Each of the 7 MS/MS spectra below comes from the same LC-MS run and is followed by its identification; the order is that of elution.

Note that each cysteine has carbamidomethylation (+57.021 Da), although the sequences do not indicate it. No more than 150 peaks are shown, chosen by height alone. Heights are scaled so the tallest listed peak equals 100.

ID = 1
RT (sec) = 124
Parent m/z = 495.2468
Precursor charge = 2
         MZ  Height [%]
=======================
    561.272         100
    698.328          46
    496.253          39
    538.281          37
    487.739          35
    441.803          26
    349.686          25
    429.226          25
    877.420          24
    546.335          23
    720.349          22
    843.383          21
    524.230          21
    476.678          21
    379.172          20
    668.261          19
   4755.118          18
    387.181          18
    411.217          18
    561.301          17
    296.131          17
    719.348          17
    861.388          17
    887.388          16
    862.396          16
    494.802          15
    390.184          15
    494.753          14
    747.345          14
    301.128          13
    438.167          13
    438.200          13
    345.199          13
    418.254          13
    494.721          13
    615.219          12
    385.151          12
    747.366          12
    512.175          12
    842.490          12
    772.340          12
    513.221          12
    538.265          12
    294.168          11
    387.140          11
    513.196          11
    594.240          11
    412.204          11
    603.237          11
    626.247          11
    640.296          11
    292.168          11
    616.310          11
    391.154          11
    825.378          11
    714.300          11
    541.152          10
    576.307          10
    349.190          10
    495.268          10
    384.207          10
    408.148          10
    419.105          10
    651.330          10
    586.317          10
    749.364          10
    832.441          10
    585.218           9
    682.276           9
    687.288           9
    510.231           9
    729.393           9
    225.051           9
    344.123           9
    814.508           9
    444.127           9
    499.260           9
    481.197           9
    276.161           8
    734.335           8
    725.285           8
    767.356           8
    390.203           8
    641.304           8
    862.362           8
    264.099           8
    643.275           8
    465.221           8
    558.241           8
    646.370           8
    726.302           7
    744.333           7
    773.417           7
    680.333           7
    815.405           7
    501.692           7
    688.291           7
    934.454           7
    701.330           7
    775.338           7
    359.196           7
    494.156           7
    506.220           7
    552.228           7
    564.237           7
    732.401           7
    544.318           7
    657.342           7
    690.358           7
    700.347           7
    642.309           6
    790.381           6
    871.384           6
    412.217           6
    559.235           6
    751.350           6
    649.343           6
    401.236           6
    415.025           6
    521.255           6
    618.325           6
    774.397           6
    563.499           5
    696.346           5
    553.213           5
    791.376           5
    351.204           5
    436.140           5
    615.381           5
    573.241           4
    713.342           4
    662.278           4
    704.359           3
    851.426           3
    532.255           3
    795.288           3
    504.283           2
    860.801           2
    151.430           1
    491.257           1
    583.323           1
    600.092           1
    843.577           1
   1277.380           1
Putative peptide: KYHPDMAK
How sure: 95%
Modifications: none; Theoretical neutral mass: 988.4800 Da; Precursor mass error: -1.0 ppm; Bond coverage: 6 of 7; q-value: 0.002; Order taken from the database: P4-D5
Annotated peaks: 349.190 (y3); 561.272 (y5); 698.328 (y6); 861.388 (y7); 292.168 (b2); 429.226 (b3); 772.340 (b6); 843.383 (b7); 411.217 (b3-18); 412.204 (b3-17); 825.378 (b7-18); 401.236 (a3); 412.217 (b3-18+i); 862.396 (y7+i)

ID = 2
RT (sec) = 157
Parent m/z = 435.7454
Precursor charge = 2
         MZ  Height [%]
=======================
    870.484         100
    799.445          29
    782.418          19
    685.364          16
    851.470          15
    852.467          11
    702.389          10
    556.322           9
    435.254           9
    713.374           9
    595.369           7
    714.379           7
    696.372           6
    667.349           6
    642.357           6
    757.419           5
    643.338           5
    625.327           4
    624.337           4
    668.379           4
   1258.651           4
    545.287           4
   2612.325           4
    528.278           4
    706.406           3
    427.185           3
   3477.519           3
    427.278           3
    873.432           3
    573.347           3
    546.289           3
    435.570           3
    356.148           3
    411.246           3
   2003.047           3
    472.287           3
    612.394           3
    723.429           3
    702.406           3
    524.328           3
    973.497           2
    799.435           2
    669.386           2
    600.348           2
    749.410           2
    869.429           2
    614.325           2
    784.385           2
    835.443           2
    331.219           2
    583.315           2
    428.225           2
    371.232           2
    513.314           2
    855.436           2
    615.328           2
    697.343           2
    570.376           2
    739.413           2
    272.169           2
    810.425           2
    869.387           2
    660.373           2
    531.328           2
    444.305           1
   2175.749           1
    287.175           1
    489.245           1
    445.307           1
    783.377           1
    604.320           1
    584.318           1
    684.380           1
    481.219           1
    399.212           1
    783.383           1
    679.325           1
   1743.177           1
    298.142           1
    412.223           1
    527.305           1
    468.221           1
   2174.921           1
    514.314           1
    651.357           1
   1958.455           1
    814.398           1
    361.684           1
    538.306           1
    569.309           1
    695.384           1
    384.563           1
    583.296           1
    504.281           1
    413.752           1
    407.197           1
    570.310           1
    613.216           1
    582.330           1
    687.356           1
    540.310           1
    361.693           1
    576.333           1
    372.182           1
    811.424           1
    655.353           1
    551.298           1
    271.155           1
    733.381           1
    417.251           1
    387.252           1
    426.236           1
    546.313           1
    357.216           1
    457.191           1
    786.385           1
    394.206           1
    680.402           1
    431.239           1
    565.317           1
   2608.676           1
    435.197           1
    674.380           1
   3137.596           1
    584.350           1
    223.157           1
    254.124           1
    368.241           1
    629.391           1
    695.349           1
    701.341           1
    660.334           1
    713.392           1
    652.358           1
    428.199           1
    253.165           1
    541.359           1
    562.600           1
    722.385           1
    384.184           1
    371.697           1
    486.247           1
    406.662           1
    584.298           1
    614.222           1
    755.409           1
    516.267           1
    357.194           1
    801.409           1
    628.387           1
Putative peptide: APEEIRR
How sure: 98%
Modifications: none; Theoretical neutral mass: 869.4719 Da; Precursor mass error: +5.0 ppm; Bond coverage: 6 of 6; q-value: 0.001; Order taken from the database: none
Annotated peaks: 331.219 (y2); 444.305 (y3); 573.347 (y4); 287.175 (y4^2); 702.389 (y5); 799.445 (y6); 298.142 (b3); 427.185 (b4); 696.372 (b6); 427.278 (y3-17); 556.322 (y4-17); 684.380 (y5-18); 685.364 (y5-17); 782.418 (y6-17); 870.484 (p); 356.148 (int(PEE)); 528.278 (int(EEIR)); 625.327 (int(PEEIR))

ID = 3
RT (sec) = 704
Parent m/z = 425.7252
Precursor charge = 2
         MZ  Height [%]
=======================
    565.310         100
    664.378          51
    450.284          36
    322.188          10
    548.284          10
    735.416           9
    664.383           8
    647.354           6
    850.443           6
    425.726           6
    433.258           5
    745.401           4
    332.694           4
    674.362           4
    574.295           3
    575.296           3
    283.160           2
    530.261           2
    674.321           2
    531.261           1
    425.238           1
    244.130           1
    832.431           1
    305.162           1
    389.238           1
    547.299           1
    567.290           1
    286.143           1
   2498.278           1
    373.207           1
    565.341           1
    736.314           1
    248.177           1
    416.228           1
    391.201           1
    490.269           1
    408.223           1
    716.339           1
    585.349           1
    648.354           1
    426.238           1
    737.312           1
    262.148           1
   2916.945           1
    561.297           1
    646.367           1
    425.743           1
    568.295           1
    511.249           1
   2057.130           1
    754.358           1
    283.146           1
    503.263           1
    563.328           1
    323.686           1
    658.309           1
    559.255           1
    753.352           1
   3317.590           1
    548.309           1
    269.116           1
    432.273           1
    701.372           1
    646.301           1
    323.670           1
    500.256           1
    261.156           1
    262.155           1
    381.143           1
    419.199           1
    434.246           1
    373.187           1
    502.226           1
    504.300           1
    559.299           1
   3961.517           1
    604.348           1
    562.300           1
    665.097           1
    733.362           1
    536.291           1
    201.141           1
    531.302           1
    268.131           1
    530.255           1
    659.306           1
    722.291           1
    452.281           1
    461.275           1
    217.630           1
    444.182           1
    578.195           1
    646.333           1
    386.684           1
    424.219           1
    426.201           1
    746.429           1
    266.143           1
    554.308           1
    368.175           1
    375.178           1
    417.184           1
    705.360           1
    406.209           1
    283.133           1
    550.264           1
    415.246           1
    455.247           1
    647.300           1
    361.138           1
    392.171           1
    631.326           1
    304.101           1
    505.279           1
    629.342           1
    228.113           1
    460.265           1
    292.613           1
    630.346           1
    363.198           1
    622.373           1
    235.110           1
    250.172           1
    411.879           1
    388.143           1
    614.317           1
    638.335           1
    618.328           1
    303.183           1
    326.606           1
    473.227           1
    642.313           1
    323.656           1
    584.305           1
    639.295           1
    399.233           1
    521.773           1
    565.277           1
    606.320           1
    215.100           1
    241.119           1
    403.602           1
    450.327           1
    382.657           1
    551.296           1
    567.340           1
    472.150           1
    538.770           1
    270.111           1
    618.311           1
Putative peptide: DAVDKFR
How sure: 95%
Modifications: none; Theoretical neutral mass: 849.4345 Da; Precursor mass error: +1.6 ppm; Bond coverage: 5 of 6; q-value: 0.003; Order taken from the database: F6-R7
Annotated peaks: 322.188 (y2); 450.284 (y3); 565.310 (y4); 283.160 (y4^2); 664.378 (y5); 332.694 (y5^2); 735.416 (y6); 286.143 (b3); 305.162 (y2-17); 432.273 (y3-18); 433.258 (y3-17); 547.299 (y4-18); 548.284 (y4-17); 646.367 (y5-18); 647.354 (y5-17); 323.686 (y5-18^2); 268.131 (b3-18); 511.249 (b5-18); 425.726 (p^2); 850.443 (p); 244.130 (int(DK)); 391.201 (int(DKF)); 490.269 (int(VDKF)); 648.354 (y5-17+i)

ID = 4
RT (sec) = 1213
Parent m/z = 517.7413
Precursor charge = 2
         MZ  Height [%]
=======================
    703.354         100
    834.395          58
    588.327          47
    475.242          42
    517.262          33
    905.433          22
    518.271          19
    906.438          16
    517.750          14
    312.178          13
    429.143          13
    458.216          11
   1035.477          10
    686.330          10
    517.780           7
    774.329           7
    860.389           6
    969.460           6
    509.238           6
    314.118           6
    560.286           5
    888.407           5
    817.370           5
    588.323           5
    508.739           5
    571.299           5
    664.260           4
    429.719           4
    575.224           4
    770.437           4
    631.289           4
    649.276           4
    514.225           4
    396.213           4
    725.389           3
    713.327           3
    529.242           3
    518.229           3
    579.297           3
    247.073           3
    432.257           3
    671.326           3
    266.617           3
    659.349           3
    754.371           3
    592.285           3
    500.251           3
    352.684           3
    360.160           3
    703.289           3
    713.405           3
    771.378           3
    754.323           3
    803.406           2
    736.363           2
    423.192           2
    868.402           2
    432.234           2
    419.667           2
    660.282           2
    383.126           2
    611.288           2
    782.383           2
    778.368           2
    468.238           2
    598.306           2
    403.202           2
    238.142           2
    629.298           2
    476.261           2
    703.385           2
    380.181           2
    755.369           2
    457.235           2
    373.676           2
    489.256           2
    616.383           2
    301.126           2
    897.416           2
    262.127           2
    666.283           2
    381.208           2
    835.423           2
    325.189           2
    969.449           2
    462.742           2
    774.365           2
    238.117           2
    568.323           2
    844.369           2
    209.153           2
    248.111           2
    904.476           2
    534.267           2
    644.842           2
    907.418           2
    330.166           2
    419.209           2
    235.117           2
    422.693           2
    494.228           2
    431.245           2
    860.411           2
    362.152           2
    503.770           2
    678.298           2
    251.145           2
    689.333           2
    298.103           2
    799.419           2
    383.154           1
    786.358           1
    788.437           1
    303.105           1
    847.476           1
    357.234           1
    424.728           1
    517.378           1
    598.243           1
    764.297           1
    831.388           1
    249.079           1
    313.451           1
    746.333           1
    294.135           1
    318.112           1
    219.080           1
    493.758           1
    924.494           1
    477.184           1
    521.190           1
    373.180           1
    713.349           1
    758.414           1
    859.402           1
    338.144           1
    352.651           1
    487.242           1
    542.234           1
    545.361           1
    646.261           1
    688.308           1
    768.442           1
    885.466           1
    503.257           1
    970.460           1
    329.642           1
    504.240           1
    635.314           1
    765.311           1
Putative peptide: EAMDLYHR
How sure: 98%
Modifications: none; Theoretical neutral mass: 1033.4651 Da; Precursor mass error: +2.8 ppm; Bond coverage: 6 of 7; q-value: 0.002; Order taken from the database: H7-R8
Annotated peaks: 312.178 (y2); 475.242 (y3); 588.327 (y4); 703.354 (y5); 834.395 (y6); 905.433 (y7); 457.235 (y3-18); 458.216 (y3-17); 571.299 (y4-17); 686.330 (y5-17); 817.370 (y6-17); 888.407 (y7-17); 314.118 (b3-18); 429.143 (b4-18); 542.234 (b5-18); 508.739 (p-18^2); 318.112 (int(AMD)); 360.160 (int(MDL)); 529.242 (int(DLYH)); 906.438 (y7+i)

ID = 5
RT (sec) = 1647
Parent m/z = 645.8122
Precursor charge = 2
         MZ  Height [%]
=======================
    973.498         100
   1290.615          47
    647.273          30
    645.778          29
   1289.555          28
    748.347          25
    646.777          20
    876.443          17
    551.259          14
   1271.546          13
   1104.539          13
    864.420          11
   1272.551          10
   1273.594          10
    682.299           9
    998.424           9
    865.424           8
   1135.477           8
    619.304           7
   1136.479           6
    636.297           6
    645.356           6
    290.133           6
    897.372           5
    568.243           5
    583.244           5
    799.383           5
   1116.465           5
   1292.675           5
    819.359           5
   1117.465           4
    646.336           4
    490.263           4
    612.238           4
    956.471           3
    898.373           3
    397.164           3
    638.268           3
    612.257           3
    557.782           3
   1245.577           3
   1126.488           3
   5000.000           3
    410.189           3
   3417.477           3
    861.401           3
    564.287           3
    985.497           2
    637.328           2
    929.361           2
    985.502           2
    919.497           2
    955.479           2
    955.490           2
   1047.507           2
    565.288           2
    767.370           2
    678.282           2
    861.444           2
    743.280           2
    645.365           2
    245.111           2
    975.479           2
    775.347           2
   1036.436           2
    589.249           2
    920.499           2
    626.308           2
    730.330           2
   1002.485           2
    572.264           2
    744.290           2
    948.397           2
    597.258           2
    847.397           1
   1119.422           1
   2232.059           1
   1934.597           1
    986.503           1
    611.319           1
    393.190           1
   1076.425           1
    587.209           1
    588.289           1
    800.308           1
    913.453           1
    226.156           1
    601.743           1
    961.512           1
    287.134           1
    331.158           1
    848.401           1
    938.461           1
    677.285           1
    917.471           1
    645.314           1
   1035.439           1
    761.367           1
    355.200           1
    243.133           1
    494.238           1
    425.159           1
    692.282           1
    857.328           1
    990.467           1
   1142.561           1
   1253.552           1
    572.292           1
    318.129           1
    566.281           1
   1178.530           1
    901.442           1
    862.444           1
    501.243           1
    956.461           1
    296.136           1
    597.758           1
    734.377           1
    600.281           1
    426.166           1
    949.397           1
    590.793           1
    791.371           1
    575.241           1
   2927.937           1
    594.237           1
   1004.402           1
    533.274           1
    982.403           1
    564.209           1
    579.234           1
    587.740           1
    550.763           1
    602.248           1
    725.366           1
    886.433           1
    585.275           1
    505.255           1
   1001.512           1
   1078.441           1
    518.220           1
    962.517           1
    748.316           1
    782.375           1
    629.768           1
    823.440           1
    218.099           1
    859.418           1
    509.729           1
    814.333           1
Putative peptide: WMPKEESIDR
How sure: 99%
Modifications: none; Theoretical neutral mass: 1289.6074 Da; Precursor mass error: +1.9 ppm; Bond coverage: 7 of 9; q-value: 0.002; Order taken from the database: S7-I8, D9-R10
Annotated peaks: 490.263 (y4); 619.304 (y5); 748.347 (y6); 876.443 (y7); 973.498 (y8); 1104.539 (y9); 318.129 (b2); 501.243 (b8^2); 859.418 (y7-17); 955.490 (y8-18); 956.471 (y8-17); 290.133 (a2); 1290.615 (p); 355.200 (int(PKE))

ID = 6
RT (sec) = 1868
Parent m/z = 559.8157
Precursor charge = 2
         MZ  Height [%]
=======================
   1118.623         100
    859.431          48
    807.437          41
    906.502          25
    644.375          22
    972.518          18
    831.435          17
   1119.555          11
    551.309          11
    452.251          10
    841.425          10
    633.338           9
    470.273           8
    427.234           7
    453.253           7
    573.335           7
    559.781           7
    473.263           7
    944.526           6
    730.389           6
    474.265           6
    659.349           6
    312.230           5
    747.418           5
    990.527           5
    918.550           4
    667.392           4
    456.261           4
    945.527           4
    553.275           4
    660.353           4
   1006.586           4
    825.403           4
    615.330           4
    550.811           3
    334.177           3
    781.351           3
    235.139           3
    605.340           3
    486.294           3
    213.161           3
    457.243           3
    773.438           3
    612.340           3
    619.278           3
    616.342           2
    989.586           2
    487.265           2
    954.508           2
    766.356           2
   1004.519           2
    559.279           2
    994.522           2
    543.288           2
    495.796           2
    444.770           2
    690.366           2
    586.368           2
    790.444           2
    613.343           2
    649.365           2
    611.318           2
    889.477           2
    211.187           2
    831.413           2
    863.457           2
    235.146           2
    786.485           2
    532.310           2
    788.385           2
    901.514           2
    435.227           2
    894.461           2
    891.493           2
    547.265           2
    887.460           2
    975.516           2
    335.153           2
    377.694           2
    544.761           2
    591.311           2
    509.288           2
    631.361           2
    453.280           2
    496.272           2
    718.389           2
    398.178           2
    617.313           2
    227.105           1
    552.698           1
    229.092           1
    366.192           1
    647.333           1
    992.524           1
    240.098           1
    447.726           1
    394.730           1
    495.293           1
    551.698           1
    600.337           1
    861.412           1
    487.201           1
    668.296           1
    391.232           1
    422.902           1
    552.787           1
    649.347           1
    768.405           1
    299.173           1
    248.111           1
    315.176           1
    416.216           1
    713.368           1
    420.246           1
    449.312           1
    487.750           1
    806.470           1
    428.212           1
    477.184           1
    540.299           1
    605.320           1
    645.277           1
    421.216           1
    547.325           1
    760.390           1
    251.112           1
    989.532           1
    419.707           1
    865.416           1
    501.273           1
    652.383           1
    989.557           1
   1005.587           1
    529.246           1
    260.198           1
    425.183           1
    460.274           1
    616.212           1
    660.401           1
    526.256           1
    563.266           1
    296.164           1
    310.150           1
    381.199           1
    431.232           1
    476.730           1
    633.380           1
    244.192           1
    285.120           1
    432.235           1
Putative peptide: EALRYPELK
How sure: 95%
Modifications: none; Theoretical neutral mass: 1117.6132 Da; Precursor mass error: +3.3 ppm; Bond coverage: 7 of 8; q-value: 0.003; Order taken from the database: L3-R4
Annotated peaks: 260.198 (y2); 486.294 (y4); 918.550 (y7); 989.586 (y8); 495.293 (y8^2); 470.273 (b4); 633.338 (b5); 730.389 (b6); 859.431 (b7); 972.518 (b8); 235.139 (y4-17^2); 901.514 (y7-17); 296.164 (b3-18); 615.330 (b5-18); 713.368 (b6-17); 841.425 (b7-18); 421.216 (b7-18^2); 954.508 (b8-18); 605.340 (a5); 831.435 (a7); 944.526 (a8); 550.811 (p-18^2); 1118.623 (p); 945.527 (a8+i)

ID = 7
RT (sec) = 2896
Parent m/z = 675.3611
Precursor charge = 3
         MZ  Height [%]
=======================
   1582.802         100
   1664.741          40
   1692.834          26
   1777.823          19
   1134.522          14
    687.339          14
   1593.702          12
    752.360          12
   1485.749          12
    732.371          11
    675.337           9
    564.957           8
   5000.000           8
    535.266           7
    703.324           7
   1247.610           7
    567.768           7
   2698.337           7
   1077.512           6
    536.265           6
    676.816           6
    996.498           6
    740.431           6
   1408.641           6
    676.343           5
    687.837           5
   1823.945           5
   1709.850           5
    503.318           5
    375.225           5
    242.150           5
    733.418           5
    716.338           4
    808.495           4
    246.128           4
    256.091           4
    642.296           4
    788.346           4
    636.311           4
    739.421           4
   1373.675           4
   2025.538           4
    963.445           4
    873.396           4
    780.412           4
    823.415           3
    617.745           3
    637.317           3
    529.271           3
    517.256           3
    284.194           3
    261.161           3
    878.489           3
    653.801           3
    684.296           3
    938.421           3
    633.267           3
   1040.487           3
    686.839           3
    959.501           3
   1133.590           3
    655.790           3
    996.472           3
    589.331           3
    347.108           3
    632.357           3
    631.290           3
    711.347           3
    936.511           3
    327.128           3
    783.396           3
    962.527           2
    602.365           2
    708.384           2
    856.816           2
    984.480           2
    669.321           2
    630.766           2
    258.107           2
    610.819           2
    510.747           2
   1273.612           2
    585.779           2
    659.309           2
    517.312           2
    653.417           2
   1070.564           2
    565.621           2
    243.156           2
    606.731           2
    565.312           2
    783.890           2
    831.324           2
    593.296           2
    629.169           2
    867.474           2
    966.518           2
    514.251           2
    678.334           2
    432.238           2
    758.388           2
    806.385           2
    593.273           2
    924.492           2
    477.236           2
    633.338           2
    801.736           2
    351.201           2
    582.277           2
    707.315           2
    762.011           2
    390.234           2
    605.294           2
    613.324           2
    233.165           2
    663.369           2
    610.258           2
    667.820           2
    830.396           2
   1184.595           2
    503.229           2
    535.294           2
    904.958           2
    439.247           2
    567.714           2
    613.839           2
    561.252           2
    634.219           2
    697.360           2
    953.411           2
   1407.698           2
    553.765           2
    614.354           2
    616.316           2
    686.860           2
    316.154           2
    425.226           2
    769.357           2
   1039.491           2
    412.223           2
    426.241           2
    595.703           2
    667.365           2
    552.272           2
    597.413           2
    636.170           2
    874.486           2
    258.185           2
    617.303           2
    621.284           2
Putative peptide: SLIQPITSDMAQHADKLR
How sure: 90%
Modifications: none; Theoretical neutral mass: 2023.0521 Da; Precursor mass error: +4.6 ppm; Bond coverage: 9 of 17; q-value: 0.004; Protein: mRNA-decapping enzyme C-terminal domain-containing protein (EDS130_LOCUS8888, A0A814DTR4); Order taken from the database: S1-L2, I3-Q4, D9-A11, A14-R18
Annotated peaks: 602.365 (y5); 739.421 (y6); 867.474 (y7); 1184.595 (y10); 636.311 (y11^2); 686.839 (y12^2); 1485.749 (y13); 1582.802 (y14); 1823.945 (y16); 783.396 (y14-17^2); 1692.834 (y15-18); 514.251 (int(PITSD))

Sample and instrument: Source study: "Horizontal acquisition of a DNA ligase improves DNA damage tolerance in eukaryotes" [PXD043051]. The sample was prepared from Adineta vaga. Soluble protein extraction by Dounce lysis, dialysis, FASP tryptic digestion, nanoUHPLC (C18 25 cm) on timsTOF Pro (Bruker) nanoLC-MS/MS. Experimental condition: material: whole animal soluble protein extract. Cleaved with trypsin. The instrument in this experiment was timsTOF Pro.